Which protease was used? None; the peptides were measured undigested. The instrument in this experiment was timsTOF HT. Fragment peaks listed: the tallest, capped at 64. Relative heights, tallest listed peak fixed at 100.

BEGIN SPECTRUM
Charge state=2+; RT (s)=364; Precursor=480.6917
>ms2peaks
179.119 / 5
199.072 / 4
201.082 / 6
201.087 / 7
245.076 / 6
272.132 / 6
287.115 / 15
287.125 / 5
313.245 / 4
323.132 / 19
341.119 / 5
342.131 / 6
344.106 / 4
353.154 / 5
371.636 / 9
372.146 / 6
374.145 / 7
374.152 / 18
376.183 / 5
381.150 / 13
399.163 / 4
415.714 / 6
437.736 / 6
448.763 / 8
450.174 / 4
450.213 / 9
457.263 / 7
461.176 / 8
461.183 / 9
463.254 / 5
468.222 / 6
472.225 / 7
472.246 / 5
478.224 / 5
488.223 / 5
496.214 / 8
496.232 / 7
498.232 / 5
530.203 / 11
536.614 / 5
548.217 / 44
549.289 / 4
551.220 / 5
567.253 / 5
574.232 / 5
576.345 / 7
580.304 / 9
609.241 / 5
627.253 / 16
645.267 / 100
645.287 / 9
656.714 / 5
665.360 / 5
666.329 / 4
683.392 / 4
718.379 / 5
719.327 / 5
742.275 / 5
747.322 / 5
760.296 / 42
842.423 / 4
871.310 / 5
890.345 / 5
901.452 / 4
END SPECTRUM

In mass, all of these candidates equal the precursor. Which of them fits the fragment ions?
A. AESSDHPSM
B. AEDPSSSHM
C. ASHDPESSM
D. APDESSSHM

B fits best. b and y ions with a match: 2 for A, 8 for B, 0 for C and 4 for D.

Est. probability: 99%
Peak annotations: y2 +HM at 287.115, y3 +S at 374.152, y4 +S at 461.183, y5 +S at 548.217, y6 +P at 645.267, y6^2 at 323.132, y7 +D at 760.296, b2 +AE at 201.087, y5-H2O at 530.203, y6-H2O at 627.253, y7-H2O at 742.275, internal ED at 245.076, internal EDP at 342.131, internal SSSH at 399.163, internal PSSSH at 496.214